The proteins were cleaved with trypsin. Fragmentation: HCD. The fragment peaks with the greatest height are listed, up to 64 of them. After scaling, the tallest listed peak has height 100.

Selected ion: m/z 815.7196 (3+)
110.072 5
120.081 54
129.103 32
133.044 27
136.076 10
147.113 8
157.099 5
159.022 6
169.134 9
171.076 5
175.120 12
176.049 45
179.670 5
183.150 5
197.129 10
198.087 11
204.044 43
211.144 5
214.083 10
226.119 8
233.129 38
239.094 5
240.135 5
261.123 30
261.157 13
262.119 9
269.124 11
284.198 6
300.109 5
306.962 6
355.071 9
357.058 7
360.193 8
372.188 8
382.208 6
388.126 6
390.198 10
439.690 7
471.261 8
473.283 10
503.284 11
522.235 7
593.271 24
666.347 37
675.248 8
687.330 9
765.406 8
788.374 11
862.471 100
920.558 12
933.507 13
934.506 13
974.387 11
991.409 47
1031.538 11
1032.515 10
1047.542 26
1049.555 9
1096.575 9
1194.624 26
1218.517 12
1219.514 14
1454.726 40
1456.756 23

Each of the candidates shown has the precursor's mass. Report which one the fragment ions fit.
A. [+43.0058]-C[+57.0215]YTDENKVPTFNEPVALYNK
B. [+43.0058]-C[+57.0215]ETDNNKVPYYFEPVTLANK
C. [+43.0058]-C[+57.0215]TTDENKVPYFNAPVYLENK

The answer is C. Totals of matched b and y ions: 6 for A, 3 for B and 13 for C.

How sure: near certain, 99%
Fragment ions: {"147.113": "y(1)", "261.157": "y(2)", "390.198": "y(3)", "503.284": "y(4)", "666.347": "y(5)", "765.406": "y(6)", "862.471": "y(7)", "933.507": "y(8)", "1047.542": "y(9)", "1194.624": "y(10)", "1454.726": "y(12)", "204.044": "b(1)", "991.409": "b(8)", "129.103": "y(1)-H2O", "372.188": "y(3)-H2O", "388.126": "b(3)-H2O", "974.387": "b(8)-NH3", "176.049": "a(1)", "169.134": "int. VP-CO", "197.129": "int. VP", "233.129": "int. PY-CO", "261.123": "int. PY", "262.119": "int. FN", "360.193": "int. VPY", "382.208": "int. NAPV", "471.261": "int. ENKV", "522.235": "int. PYFN", "593.271": "int. PYFNA", "120.081": "imm F", "133.044": "imm C(cam)", "136.076": "imm Y", "934.506": "y(8)+i"}